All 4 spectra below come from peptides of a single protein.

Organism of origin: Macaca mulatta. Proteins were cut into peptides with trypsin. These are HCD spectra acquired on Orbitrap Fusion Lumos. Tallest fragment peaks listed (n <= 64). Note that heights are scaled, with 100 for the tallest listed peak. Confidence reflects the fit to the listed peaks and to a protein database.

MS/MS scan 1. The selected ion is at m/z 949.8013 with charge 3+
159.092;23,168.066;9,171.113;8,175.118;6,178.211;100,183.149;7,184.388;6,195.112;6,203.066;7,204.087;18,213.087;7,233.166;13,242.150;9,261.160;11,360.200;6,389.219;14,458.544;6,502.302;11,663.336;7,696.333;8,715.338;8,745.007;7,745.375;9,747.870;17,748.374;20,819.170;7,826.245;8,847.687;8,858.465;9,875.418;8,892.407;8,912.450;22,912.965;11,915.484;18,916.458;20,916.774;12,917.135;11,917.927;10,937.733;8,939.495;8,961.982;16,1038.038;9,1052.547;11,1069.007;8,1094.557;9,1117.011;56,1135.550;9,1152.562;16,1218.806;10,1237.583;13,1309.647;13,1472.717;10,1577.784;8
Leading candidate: LFLGALPGEDSSTSFC[Carbamidomethyl]LHGLWAQGQR, 99%
Marked peaks:
159.092,W immonium
175.118,y1
233.166,a2
242.150,int(LGA)
261.160,b2
360.200,y3
389.219,int(FLGA)
502.302,b5
663.336,y11^2+
745.375,y6
858.465,y7
915.484,y8
917.927,y16^2+
1052.547,y9
1117.011,y20^2+
1237.583,y23^2+
1472.717,y12

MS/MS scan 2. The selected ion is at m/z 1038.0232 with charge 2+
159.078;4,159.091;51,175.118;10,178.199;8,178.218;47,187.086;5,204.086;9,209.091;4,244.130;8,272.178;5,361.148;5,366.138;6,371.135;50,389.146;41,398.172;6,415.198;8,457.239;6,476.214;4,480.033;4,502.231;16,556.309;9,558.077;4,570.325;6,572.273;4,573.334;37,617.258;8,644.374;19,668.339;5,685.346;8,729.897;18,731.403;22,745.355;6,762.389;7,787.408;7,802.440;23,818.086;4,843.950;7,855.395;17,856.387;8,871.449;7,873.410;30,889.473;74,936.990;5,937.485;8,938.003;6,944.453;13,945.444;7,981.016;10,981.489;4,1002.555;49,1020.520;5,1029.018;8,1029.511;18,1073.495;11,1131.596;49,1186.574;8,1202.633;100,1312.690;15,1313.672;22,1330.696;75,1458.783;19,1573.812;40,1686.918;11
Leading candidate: DSWLDKQAEISASAPTSLR, 99%
Marked peaks:
159.078,int(SA)
159.091,W immonium
175.118,y1
244.130,int(DK)
361.148,a3
371.135,b3-18
389.146,b3
415.198,int(WLD)
457.239,int(KQAE)
502.231,b4
556.309,y5-17
573.334,y5
617.258,b5
644.374,y6
729.897,y14^2+
731.403,y7
745.355,b6
787.408,y15^2+
802.440,y8
843.950,y16^2+
855.395,b7-18
856.387,b7-17
871.449,y9-18
873.410,b7
889.473,y9
936.990,y17^2+
937.485,y17^2+ isotope
944.453,b8
1002.555,y10
1029.018,precursor-18^2+
1029.511,precursor-17^2+
1073.495,b9
1131.596,y11
1186.574,b10
1202.633,y12
1312.690,y13-18
1313.672,y13-17
1330.696,y13
1458.783,y14
1573.812,y15
1686.918,y16

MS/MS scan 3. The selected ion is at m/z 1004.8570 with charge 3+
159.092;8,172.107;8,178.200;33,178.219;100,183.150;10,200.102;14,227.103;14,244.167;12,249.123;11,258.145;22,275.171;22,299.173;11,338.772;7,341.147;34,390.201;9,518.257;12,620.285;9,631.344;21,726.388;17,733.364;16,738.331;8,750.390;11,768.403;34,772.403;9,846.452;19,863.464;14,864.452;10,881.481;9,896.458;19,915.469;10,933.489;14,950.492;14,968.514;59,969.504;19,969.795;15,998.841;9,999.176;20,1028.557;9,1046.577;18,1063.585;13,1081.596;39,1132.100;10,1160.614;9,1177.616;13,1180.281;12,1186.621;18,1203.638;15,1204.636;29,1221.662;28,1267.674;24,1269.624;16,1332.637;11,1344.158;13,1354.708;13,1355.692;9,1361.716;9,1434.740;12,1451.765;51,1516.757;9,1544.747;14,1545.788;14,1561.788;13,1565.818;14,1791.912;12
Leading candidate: QAVGSGHLLSLGTPENPSWLSLHLQDQK, 99%
Marked peaks:
159.092,W immonium
172.107,a2
200.102,b2
227.103,int(PE)
258.145,y2-17
275.171,y2
299.173,b3
341.147,int(PEN)
390.201,y3
518.257,y4
620.285,b7-17
631.344,y5
726.388,y12^2+
733.364,b8-17
750.390,b8
768.403,y6
772.403,b16-18^2+
846.452,b9-17
863.464,b9
864.452,y7-17
881.481,y7
896.458,y15^2+
933.489,b10-17
950.492,b10
968.514,y8
998.841,precursor-18^3+
999.176,precursor-17^3+
1046.577,b11-17
1063.585,b11
1081.596,y9
1132.100,y20^2+
1203.638,b13-18
1204.636,b13-17
1221.662,b13
1267.674,y10
1354.708,y11
1434.740,y12-17
1451.765,y12
1544.747,b16-17
1561.788,b16
1565.818,y13
1791.912,y15

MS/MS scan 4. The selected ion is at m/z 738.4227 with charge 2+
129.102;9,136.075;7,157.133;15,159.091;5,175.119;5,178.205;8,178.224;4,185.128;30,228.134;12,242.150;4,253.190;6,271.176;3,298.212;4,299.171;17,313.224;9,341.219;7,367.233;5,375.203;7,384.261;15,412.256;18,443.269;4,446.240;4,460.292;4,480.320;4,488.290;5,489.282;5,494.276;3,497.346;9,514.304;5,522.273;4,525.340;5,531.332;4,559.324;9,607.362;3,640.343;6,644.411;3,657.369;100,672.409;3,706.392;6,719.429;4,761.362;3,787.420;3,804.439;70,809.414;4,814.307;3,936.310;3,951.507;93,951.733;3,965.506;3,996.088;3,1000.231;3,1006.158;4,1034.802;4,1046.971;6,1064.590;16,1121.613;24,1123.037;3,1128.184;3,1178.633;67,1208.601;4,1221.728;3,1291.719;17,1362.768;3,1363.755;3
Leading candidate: IALGGLFFPASNLR, 99%
Marked peaks:
157.133,a2
175.119,y1
185.128,b2
228.134,int(NL)
242.150,int(ALG)
271.176,y2-17
298.212,b3
299.171,int(ALGG)
341.219,int(LGGL)
375.203,int(GGLF)
384.261,a5
412.256,b5
489.282,y4
497.346,a6
525.340,b6
640.343,y6-17
644.411,a7
657.369,y6
672.409,b7
804.439,y7
951.507,y8
1064.590,y9
1121.613,y10
1178.633,y11
1291.719,y12

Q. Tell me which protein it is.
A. Sex hormone-binding globulin (SHBG, F6Z7P7).

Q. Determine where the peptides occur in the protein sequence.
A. IALGGLFFPASNLR (263-276), DSWLDKQAEISASAPTSLR (290-308), QAVGSGHLLSLGTPENPSWLSLHLQDQK (351-378), LFLGALPGEDSSTSFCLHGLWAQGQR (440-465).

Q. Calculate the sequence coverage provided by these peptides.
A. Sequence coverage is 18% (87 of 495 residues).